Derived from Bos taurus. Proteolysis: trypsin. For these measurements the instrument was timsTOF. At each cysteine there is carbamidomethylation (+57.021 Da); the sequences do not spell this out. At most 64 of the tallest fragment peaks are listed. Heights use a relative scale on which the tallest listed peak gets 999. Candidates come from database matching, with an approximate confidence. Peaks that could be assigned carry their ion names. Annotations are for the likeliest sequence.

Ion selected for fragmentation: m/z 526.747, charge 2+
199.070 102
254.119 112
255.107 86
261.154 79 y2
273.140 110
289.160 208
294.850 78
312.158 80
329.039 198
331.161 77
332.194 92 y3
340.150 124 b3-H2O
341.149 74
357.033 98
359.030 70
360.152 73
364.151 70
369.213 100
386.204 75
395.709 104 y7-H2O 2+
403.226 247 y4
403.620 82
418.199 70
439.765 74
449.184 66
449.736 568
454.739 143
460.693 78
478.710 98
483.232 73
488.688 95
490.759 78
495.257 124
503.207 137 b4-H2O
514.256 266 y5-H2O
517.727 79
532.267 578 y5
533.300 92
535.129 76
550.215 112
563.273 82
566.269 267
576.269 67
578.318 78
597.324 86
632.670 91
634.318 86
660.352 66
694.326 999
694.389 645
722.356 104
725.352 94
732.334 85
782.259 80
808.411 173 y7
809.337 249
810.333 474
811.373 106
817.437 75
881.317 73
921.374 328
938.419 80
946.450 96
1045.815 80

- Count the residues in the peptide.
  Residues: 9.

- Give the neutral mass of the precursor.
  1051.479 Da, found by subtracting 1.00728 from the m/z and multiplying the difference by 2.

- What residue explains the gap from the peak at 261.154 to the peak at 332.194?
  The gap comes to 71.040. The residue that fits is alanine (A), residue mass 71.037.

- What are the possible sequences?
  EDLYEAANK
Match probability: 99%

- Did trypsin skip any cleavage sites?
  There are none.

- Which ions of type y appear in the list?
  y2, y3, y4, y5 and y7.